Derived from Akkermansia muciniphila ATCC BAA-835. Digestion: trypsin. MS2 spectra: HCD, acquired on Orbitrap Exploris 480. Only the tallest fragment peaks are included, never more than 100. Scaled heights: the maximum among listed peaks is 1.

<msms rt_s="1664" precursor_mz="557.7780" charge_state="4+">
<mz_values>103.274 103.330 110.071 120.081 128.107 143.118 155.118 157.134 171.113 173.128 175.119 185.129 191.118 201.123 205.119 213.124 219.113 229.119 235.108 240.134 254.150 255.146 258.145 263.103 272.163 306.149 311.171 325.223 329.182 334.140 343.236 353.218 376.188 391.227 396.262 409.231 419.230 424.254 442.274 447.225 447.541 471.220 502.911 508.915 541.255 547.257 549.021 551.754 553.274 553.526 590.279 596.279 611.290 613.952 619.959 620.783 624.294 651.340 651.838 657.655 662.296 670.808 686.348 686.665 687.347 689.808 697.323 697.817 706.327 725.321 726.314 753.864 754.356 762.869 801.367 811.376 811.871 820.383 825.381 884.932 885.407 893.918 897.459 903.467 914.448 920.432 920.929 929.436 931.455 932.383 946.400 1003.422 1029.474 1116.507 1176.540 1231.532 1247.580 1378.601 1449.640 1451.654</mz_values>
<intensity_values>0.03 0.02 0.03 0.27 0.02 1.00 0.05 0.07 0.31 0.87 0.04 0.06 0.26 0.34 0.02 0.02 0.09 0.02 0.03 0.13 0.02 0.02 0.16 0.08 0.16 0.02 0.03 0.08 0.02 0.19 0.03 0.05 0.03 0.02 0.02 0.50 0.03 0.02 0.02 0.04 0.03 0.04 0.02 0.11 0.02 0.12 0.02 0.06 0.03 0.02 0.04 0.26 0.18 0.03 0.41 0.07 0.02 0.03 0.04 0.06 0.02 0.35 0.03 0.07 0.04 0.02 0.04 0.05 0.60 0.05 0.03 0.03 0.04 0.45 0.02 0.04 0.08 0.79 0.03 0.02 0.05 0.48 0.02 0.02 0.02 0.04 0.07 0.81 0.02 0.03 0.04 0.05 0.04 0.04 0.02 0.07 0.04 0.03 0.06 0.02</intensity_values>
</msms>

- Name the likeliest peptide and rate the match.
  GLSIAFDLATHRGYDSDHPR (prob. 99%)

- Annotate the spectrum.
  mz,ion
110.071,imm H
120.081,imm F
143.118,a2
157.134,IA-CO internal
171.113,b2
173.128,LS-CO internal
175.119,y1
185.129,IA internal
191.118,AF-CO internal
201.123,LS internal
205.119,y3++
219.113,AF internal
229.119,DL internal
235.108,FD-CO internal
240.134,b3-H2O
255.146,y2-NH3
258.145,b3
263.103,FD internal
306.149,y5++
334.140,AFD internal
353.218,b4-H2O
376.188,FDL internal
409.231,y3
419.230,SIAF internal
424.254,b5-H2O
447.225,IAFD internal
447.541,y11+++
471.220,y12+++
508.915,y13+++
547.257,y14+++
551.754,y9++
553.274,prec-H2O++++
553.526,prec-H2O++++ M+1
596.279,y15+++
611.290,y5
619.959,y16+++
657.655,y17+++
662.296,y11-NH3++
670.808,y11++
686.348,b7-H2O
686.665,y18+++
697.323,y12-H2O++
697.817,y12-NH3++
706.327,y12++
726.314,y6
753.864,y13-H2O++
754.356,y13-NH3++
762.869,y13++
811.376,y14-H2O++
811.871,y14-NH3++
820.383,y14++
885.407,y15-NH3++
893.918,y15++
920.432,y16-H2O++
920.929,y16-NH3++
929.436,y16++
946.400,y8

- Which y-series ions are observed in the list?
  y1, y3, y5, y6, y8, y9, y11, y12, y13, y14, y15, y16, y17 and y18.